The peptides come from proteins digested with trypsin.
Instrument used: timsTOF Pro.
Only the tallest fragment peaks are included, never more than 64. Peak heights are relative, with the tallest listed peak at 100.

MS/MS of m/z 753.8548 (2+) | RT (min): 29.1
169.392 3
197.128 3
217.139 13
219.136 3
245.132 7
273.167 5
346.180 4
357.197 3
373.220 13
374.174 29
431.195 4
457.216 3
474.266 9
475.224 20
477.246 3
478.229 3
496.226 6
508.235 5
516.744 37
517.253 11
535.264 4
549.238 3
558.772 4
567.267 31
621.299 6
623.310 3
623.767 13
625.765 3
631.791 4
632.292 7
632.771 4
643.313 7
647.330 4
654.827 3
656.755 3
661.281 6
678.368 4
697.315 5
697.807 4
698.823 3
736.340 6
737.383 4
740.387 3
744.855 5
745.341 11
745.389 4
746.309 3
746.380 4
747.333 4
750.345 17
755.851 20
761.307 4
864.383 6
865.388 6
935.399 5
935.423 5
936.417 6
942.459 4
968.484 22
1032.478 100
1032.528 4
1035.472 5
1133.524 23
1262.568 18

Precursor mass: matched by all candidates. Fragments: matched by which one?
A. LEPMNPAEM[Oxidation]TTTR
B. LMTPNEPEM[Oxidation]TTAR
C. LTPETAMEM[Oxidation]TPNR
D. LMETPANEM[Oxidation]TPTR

Candidate D. The b and y ion matches total 1 for A, 5 for B, 1 for C and 17 for D.

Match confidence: secure, 99%
Marked peaks: y9 at 1032.478 | y9++ at 516.744 | y10++ at 567.267 | b3 at 374.174 | y10 at 1133.524 | y9-CH4SO at 968.484 | b4 at 475.224 | y11 at 1262.568 | y6 at 750.345 | y3 at 373.220 | a2 at 217.139 | p-NH3++ at 745.341 | y4 at 474.266 | b6 at 643.313 | b2 at 245.132 | y7 M+1 at 865.388 | y7 at 864.383 | y5 at 621.299 | y8 at 935.423 | y9-NH3++ at 508.235 | y12++ at 697.315 | p-H2O++ at 744.855 | y11++ at 631.791 | y10-CH4SO++ at 535.264 | a3 at 346.180 | b4-H2O at 457.216